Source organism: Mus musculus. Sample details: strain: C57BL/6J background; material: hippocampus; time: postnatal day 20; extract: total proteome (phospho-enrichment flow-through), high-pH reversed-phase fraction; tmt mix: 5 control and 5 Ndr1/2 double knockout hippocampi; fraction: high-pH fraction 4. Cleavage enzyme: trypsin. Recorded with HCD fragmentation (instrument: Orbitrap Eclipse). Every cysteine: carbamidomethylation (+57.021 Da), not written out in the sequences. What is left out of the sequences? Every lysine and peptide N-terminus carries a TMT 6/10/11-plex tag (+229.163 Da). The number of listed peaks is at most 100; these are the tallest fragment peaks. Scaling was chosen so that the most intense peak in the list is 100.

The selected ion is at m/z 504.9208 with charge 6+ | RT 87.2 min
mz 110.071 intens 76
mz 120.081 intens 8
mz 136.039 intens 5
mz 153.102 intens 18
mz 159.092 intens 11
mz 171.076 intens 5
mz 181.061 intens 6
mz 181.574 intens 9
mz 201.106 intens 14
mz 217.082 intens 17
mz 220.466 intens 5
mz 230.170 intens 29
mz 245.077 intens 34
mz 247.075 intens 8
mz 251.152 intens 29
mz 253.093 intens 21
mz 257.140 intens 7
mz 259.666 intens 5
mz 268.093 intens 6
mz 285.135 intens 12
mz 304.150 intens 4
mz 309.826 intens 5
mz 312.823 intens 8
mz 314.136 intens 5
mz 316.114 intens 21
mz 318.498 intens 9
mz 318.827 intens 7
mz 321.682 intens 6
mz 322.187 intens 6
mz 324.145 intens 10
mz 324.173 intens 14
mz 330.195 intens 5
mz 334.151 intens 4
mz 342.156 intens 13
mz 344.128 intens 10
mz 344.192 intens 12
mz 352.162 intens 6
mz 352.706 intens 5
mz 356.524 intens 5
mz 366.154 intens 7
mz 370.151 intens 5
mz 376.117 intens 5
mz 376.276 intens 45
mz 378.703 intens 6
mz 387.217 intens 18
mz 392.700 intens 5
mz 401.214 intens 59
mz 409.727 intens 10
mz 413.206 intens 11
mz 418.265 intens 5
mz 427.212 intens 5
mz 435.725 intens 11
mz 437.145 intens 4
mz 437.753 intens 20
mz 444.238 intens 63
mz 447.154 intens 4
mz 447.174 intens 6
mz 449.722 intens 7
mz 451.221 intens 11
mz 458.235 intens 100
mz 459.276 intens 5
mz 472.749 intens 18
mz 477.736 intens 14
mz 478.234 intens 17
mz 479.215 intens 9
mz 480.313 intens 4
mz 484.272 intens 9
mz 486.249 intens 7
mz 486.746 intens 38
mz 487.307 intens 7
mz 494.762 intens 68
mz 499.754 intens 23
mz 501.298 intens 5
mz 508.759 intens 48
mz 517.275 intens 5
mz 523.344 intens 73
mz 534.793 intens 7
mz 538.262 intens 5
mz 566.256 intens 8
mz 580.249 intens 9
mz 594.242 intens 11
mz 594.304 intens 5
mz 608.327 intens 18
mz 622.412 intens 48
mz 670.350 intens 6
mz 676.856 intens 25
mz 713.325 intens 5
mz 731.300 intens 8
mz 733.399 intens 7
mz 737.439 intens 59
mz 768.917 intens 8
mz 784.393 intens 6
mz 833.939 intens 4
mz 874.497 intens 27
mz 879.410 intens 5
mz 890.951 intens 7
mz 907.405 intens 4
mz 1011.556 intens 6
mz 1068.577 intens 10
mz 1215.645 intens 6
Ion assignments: y1 at 376.276, y2 at 523.344, y3 at 622.412, y4 at 737.439, y5 at 874.497, y5++ at 437.753, y6 at 1011.556, y7 at 1068.577, y7++ at 534.793, y8 at 1215.645, y8++ at 608.327, y9++ at 676.856, y10++ at 733.399, y11++ at 768.917, y13++ at 890.951, y13+++ at 594.304, b2 at 501.298, b2++ at 251.152, b3++ at 344.192, b4++ at 401.214, b5++ at 458.235, b6++ at 508.759, b2-NH3 at 484.272, b3-NH3 at 670.350, b4-NH3 at 784.393, b4-NH3++ at 392.700, b5-NH3++ at 449.722, b6-H2O++ at 499.754, internal DE-CO at 217.082, internal DE at 245.077, internal MD at 247.075, internal HD at 253.093, internal HF-CO at 257.140, internal HF at 285.135, internal DEA at 316.114, internal ALH at 322.187, internal HFG at 342.156, internal PMD at 344.128, internal HDV at 352.162, internal MDE at 376.117, internal MDEA at 447.154, internal GHHD at 447.174, internal HFGH at 479.215, imm H at 110.071, imm F at 120.081, imm W at 159.092, whole tag at 230.170
Peptide: DRWNNTPMDEALHFGHHDVFK (99%)
PTMs: only the fixed ones | Mass error: -1.8 ppm | Matched intensity: 64% | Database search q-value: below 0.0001 | Source protein: Glutaminase kidney isoform, mitochondrial (Gls, D3Z7P3) | Protein positions: 622-642 | Species: Mus musculus | Neutral mass: 3023.481 Da | Order not fixed by the main ion series: D1-R2, P7-M8, D9-E10